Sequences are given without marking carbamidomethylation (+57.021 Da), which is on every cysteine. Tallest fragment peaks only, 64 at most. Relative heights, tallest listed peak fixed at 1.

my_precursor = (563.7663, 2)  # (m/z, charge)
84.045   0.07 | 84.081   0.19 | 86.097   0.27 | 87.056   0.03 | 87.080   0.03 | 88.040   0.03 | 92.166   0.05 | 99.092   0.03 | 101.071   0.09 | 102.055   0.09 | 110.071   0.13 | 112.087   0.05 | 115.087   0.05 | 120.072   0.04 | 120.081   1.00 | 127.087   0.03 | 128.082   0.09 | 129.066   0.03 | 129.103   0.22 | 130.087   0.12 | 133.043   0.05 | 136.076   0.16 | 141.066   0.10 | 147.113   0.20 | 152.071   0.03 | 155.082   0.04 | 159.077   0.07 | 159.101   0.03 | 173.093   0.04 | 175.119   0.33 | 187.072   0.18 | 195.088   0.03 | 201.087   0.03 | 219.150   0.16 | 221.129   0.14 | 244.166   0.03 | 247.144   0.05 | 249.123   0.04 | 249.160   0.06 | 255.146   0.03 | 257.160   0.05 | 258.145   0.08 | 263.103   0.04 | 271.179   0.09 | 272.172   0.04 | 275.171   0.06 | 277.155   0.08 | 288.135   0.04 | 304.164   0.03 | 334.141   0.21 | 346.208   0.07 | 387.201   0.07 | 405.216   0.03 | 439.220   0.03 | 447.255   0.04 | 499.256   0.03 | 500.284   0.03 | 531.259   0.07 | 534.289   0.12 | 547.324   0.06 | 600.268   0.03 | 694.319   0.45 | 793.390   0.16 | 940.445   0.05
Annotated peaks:
- 84.045: immonium Q-NH3
- 84.081: immonium K-NH3
- 88.040: immonium D
- 101.071: immonium Q
- 120.081: immonium F
- 129.103: y(1)-H2O
- 130.087: y(1)-NH3
- 133.043: immonium C(cam)
- 147.113: y(1)
- 155.082: TA-H2O internal
- 159.077: a(2)
- 173.093: TA internal
- 187.072: b(2)
- 219.150: FV-CO internal
- 247.144: FV internal
- 257.160: y(2)-H2O
- 258.145: y(2)-NH3
- 263.103: DF internal
- 275.171: y(2)
- 334.141: b(3)
- 346.208: y(3)
- 447.255: y(4)
- 534.289: y(5)
- 694.319: y(6)
- 793.390: y(7)
Top hit: ADFVCSTAQK, probability 0.99
Mods: only the fixed ones | Monoisotopic mass: 1125.5125 Da | Mass error: +5.0 ppm | Explained intensity: 59% | Cleavages seen: 8 of 9 | Taxon: Mus musculus | Residues the ladder does not order: A1-D2

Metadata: Species sampled: Mus musculus. The study tests a simple gas-curtain device (NanoBlow) that keeps contaminant ions out of the mass spectrometer inlet during nanoLC-MS. A mouse brain tryptic digest was injected repeatedly at two peptide loads to follow contaminant build-up and peptide identifications over many injections. Recorded for this sample: material: brain tryptic digest; dose: 100 ng peptide injected. Protease for the digest: trypsin. The peptide ions were fragmented by HCD; the mass spectrometer was Q Exactive.